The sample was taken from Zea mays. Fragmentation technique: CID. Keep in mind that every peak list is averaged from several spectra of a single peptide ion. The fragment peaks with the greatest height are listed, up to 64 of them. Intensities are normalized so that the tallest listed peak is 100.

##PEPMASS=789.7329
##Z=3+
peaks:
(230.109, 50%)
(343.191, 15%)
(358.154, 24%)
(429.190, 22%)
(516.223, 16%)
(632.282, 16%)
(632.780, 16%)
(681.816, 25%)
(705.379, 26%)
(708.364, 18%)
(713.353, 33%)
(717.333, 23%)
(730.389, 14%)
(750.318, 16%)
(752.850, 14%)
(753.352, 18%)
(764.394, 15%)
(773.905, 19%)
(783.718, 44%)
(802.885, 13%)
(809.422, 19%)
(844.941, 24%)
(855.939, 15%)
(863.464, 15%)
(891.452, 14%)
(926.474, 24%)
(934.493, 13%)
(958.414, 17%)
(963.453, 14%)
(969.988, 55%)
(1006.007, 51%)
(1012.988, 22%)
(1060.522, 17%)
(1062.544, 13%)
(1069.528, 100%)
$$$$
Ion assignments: {"b21 2+": 1069.528, "y19 2+": 969.988, "y2": 230.109, "precursor-H2O 3+": 783.718, "y14 2+": 705.379, "b13 2+": 681.816, "y17 2+": 844.941, "b3": 358.154, "y18 2+": 926.474, "b14 2+": 717.333, "b20 2+": 1012.988, "b4": 429.190, "y15 2+": 773.905, "y16 2+": 809.422, "b15 2+ M+1": 753.352, "y21 3+": 708.364, "b21-H2O 2+": 1060.522, "b9": 958.414, "b12 2+ M+1": 632.780, "b7": 750.318, "b5": 516.223, "b12 2+": 632.282, "y3": 343.191, "y7": 764.394, "y8": 863.464, "b15 2+": 752.850, "b19 2+": 963.453, "y9": 934.493}
Candidate: EDLASYAAHPAHVAAVQGHVLPN - 99%
Formula: C105H159N31O32
Calculated mass: 2366.1767 Da
Intensity explained: 82%
Bonds covered: 16 of 22
Order not shown by the fragments: E1-D2, P10-H12, Q17-H19, P22-N23